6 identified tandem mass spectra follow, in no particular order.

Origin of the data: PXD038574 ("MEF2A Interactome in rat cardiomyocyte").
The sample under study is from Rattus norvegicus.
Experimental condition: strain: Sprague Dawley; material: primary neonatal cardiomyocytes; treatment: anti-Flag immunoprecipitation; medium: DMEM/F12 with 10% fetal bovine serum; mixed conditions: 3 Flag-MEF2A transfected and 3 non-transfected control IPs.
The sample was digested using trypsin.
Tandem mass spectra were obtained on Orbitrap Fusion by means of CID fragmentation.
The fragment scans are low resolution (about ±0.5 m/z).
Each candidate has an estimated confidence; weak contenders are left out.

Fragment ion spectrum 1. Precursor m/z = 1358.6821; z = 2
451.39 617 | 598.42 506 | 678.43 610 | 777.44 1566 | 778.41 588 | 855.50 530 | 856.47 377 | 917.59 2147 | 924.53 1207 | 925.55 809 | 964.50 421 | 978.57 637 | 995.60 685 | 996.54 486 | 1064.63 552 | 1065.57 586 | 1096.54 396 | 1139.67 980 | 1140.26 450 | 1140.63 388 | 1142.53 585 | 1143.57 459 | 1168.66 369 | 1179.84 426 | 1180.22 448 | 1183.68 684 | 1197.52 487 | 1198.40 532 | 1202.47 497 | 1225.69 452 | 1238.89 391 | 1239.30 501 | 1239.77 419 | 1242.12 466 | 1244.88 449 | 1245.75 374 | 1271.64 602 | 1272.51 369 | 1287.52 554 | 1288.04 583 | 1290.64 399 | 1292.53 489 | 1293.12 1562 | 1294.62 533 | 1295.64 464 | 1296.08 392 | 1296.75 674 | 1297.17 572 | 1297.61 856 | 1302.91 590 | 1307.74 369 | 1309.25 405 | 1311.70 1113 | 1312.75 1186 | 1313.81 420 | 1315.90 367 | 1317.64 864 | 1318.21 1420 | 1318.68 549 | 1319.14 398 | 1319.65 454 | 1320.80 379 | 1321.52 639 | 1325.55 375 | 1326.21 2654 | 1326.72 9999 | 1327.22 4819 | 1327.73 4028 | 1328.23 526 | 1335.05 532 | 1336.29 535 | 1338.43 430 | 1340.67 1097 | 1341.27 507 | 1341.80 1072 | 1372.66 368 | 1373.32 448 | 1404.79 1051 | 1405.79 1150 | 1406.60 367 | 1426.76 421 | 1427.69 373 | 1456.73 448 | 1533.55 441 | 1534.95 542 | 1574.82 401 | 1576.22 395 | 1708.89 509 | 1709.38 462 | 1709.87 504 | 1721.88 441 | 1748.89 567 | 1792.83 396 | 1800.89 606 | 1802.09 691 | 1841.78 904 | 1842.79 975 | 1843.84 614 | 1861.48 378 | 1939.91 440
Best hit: (itraq8)-ATSNVFAM(ox)FDQ(deam)SQIQEFK(itraq8), 90%
Identified fragments:
ion	m/z
y1+	451.39
y2+	598.42
y4+	855.50
y6+	1096.54
y7+	1183.68
y8+	1312.75
y10+	1574.82
y11+	1721.88
y12+	1792.83
y13+	1939.91
b4+	678.43
b5+	777.44
b6+	924.53
b7+	995.60
b8+	1142.53
b10+	1404.79
b13+	1748.89
b7-NH3+	978.57
b9-H2O+	1271.64
b5+ 13C	778.41
y4+ 13C	856.47
b6+ 13C	925.55
b7+ 13C	996.54
b8+ 13C	1143.57
b9-H2O+ 13C	1272.51
y8+ 13C	1313.81
b10+ 13C	1405.79

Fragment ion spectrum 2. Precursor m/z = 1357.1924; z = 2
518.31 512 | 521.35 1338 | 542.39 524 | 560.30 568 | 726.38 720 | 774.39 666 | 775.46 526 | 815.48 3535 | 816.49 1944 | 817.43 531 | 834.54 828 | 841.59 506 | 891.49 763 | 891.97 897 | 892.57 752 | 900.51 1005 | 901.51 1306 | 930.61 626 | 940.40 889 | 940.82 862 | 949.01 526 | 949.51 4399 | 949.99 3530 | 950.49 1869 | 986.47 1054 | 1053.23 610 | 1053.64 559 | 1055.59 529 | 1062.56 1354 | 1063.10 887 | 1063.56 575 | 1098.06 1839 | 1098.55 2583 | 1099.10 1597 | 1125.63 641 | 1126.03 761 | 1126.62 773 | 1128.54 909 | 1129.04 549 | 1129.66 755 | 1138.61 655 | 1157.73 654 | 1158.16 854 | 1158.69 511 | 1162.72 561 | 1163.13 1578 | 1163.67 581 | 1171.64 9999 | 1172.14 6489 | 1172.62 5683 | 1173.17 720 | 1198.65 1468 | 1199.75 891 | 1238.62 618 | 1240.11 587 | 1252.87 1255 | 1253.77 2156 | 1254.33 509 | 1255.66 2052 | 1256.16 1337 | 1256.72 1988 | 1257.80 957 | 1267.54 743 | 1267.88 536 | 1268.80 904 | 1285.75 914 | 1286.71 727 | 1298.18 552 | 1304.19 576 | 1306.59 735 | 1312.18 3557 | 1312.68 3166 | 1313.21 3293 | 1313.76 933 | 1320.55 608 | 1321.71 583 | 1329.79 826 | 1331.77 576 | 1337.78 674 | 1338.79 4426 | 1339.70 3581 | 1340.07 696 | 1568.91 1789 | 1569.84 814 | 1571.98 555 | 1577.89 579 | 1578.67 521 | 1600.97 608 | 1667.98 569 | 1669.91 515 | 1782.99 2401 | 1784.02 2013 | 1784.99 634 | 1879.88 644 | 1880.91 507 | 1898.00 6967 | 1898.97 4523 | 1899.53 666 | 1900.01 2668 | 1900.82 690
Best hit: (itraq8)-TDK(itraq8)SSASAPDVDDPEAFPALA via the M+1 peak, 99%
Identified fragments:
ion	m/z
y5+	518.31
y8+	815.48
y9+	930.61
b2+	521.35
b6+	1198.65
b7+	1285.75
b10+	1568.91
b11+	1667.98
b11++	834.54
b12+	1782.99
b12++	891.97
b13+	1898.00
b13++	949.51
b15++	1062.56
b16++	1098.06
b17++	1171.64
b19++	1255.66
b20++	1312.18
y11-H2O+	1126.62
b7-H2O+	1267.88
b7-NH3+	1268.80
b8-H2O+	1338.79
b13-H2O+	1879.88
y8+ 13C	816.49
b6+ 13C	1199.75
b7+ 13C	1286.71
b8-H2O+ 13C	1339.70
b10+ 13C	1569.84
b12+ 13C	1784.02
b13+ 13C	1898.97

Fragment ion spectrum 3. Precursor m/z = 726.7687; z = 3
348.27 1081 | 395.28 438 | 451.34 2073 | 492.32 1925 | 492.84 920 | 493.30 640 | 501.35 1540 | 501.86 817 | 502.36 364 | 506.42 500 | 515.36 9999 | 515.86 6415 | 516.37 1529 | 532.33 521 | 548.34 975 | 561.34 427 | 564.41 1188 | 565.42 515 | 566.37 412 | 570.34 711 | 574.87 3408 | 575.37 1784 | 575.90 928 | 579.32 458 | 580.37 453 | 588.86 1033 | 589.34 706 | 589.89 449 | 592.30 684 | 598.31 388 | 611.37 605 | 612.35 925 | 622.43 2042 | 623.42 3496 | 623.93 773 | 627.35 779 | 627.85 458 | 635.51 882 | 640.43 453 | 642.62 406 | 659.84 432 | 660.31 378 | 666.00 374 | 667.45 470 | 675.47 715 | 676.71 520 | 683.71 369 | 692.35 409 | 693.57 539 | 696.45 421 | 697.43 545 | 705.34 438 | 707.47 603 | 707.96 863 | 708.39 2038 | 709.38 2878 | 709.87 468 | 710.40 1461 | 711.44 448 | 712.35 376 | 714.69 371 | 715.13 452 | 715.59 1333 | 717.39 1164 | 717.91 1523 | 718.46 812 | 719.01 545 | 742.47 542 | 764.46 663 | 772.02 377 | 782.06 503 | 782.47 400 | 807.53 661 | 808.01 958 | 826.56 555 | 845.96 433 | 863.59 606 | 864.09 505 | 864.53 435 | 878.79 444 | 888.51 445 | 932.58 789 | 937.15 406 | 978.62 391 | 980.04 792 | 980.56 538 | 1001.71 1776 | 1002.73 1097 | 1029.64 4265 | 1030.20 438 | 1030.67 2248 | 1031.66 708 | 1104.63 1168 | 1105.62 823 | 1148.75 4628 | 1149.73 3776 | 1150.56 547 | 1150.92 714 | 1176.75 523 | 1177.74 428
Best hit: (itraq8)-ALQLGTLFPPAEALK(itraq8) via the M+1 peak, 99%
Identified fragments:
ion	m/z
y1+	451.34
y2+	564.41
y3+	635.51
y4+	764.46
y6+	932.58
y7+	1029.64
y7++	515.36
y8+	1176.75
y8++	588.86
b6+	888.51
b7+	1001.71
b7++	501.35
b8+	1148.75
b8++	574.87
b9++	623.42
y11-H2O++	715.59
b7-H2O++	492.32
a1+	348.27
y2+ 13C	565.42
b7+ 13C	1002.73
b8+ 13C	1149.73
y8+ 13C	1177.74

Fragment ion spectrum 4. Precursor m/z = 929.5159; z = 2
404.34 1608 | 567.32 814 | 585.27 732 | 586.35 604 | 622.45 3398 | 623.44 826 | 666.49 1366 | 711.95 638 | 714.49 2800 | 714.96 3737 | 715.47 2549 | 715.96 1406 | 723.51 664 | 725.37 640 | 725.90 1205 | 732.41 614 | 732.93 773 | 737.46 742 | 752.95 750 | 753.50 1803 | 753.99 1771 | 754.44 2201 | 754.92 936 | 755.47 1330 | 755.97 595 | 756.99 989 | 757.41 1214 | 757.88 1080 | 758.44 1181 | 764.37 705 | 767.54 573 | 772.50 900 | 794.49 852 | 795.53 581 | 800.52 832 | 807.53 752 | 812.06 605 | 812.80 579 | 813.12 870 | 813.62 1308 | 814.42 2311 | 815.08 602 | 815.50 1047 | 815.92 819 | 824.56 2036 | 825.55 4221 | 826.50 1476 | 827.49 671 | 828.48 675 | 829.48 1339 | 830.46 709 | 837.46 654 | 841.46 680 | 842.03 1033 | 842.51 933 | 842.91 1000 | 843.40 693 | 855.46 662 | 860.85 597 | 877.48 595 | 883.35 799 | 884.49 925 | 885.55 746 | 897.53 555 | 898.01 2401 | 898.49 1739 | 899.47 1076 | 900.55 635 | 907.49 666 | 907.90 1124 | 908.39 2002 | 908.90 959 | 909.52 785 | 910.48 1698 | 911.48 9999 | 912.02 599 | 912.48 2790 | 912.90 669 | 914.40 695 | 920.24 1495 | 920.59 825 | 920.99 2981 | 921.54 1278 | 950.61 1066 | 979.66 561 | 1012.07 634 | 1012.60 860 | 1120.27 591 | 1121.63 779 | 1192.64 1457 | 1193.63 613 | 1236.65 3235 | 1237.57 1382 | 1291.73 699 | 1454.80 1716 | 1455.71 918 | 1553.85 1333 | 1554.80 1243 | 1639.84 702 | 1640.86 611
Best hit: (itraq8)-VYVGNLGNN(deam)GNK(itraq8), 85%
Identified fragments:
ion	m/z
y3+	622.45
y4+	737.46
y6+	908.39
y9+	1192.64
y10+	1291.73
y11+	1454.80
b1+	404.34
b2+	567.32
b3+	666.49
b4+	723.51
b5+	837.46
b6+	950.61
b8+	1121.63
b9+	1236.65
a7+	979.66
precursor-H2O++	920.59
y3+ 13C	623.44
y9+ 13C	1193.63
b9+ 13C	1237.57
y11+ 13C	1455.71

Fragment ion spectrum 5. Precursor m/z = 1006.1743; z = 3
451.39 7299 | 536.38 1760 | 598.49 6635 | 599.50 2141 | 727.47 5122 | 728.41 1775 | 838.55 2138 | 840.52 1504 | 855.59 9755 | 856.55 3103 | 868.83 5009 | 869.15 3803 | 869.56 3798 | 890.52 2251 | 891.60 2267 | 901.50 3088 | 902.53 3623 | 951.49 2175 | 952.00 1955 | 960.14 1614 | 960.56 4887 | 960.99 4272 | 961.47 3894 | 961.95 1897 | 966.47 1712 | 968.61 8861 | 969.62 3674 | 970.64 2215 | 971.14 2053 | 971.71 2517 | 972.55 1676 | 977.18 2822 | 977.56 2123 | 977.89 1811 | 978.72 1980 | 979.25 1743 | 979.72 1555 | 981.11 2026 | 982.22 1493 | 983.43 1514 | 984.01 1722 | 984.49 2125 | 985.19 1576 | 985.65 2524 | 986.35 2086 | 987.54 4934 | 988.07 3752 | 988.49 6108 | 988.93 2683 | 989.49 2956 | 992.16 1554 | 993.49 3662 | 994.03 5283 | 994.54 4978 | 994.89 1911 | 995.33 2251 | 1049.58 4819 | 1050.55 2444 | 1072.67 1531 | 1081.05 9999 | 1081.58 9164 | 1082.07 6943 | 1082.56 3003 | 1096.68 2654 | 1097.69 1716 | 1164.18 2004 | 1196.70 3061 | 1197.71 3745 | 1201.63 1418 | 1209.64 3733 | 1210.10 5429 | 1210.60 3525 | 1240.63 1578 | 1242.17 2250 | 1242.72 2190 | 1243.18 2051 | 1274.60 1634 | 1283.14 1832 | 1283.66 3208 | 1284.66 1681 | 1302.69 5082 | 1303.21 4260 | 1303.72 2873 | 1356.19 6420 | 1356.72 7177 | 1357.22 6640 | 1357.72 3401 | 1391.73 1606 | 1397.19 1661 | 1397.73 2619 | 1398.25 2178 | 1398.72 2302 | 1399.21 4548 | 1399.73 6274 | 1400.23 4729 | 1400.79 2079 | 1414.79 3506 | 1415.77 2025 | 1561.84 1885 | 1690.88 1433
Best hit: (itraq8)-LEGGSSN(deam)VFSMFEQTQIQEFK(itraq8) via the M+1 peak, 85%
Identified fragments:
ion	m/z
y1+	451.39
y2+	598.49
y3+	727.47
y4+	855.59
y5+	968.61
y6+	1096.68
y7+	1197.71
y13++	984.01
b8+	1049.58
b9+	1196.70
b10+	1283.66
b11+	1414.79
b12+	1561.84
b13+	1690.88
b15++	960.56
b17++	1081.05
b19++	1209.64
b20++	1283.14
y4-NH3+	838.55
y2+ 13C	599.50
y3+ 13C	728.41
y4+ 13C	856.55
y5+ 13C	969.62
b8+ 13C	1050.55
y6+ 13C	1097.69
b10+ 13C	1284.66
b11+ 13C	1415.77

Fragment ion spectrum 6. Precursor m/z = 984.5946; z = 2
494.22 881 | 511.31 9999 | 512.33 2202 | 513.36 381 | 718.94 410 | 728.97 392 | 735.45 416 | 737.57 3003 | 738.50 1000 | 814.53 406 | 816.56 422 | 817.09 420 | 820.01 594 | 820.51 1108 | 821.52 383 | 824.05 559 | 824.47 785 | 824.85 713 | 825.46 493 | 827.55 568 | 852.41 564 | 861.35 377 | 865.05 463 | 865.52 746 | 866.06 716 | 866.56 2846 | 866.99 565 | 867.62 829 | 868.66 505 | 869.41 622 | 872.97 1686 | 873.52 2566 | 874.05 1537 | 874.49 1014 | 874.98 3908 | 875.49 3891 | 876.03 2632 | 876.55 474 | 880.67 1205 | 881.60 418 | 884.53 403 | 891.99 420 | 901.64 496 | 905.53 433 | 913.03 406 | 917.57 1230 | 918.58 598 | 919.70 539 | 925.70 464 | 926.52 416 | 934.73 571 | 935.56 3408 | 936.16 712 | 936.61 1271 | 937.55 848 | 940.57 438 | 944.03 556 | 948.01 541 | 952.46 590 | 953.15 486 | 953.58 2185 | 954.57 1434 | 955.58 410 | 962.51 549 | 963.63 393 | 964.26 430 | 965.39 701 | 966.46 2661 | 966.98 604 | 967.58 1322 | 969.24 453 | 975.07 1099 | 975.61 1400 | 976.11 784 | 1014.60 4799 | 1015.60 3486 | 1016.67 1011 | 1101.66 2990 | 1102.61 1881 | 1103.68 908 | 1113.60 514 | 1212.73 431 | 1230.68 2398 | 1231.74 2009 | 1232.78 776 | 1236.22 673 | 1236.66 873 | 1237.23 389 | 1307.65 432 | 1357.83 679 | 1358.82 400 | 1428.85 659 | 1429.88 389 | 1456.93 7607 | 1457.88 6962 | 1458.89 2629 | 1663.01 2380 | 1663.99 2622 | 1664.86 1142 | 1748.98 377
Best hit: (itraq8)-K(itraq8)ESPPPLVPPAAR via the M+1 peak, 99%
Identified fragments:
ion	m/z
y5+	511.31
y8+	820.51
y9+	917.57
y10+	1014.60
y11+	1101.66
y12+	1230.68
b1+	737.57
b2+	866.56
b3+	953.58
b7+	1357.83
b8+	1456.93
y5-NH3+	494.22
y12-H2O+	1212.73
b3-H2O+	935.56
a3+	925.70
precursor-H2O++	975.07
y5+ 13C	512.33
b1+ 13C	738.50
y8+ 13C	821.52
y9+ 13C	918.58
b3+ 13C	954.57
y10+ 13C	1015.60
y11+ 13C	1102.61
y12+ 13C	1231.74
b7+ 13C	1358.82
b8+ 13C	1457.88